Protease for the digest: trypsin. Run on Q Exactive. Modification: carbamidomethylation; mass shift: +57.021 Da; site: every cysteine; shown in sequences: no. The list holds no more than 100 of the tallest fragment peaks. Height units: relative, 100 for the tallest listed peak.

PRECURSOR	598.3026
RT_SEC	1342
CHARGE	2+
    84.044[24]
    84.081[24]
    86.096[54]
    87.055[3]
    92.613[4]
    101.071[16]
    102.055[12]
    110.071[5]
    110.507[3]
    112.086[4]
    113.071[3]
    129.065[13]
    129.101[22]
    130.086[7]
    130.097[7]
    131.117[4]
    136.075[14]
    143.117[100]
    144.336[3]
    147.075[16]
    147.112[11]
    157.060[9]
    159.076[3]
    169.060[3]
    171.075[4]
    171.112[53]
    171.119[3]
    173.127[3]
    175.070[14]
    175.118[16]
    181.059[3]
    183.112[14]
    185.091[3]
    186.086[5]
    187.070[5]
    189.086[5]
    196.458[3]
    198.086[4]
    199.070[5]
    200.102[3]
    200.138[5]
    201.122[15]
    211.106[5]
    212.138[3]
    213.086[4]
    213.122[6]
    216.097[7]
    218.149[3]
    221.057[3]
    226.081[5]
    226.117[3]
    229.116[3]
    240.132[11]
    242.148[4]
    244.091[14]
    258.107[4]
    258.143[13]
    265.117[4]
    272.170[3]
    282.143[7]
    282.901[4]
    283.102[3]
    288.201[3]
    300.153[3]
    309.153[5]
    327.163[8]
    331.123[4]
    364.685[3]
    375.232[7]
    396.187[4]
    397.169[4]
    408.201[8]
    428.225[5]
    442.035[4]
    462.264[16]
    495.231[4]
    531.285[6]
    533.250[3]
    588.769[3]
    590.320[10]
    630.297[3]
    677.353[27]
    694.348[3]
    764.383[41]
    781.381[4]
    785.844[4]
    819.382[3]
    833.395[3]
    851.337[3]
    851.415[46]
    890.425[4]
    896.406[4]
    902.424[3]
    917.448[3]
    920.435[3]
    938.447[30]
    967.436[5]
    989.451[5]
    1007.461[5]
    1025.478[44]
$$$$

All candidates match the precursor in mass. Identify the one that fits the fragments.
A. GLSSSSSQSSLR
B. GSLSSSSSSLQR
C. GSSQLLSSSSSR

The answer is A, GLSSSSSQSSLR.

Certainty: high, 90%
Peak labels:
mz,ion
84.04,immonium Q-NH3
86.10,immonium L/I
101.07,immonium Q
112.09,immonium R-NH3
143.12,a2
147.08,internal-SS-CO
157.06,internal-SS-H2O
171.11,b2
173.13,internal-LS-CO
175.07,internal-SS
175.12,y1
183.11,internal-LS-H2O
198.09,internal-SQ-H2O
201.12,internal-LS
216.10,internal-SQ
240.13,b3-H2O
258.14,b3
288.20,y2
327.16,b4-H2O
375.23,y3
462.26,y4
590.32,y5
677.35,y6
764.38,y7
851.42,y8
920.44,y9-H2O
938.45,y9
1007.46,y10-H2O
1025.48,y10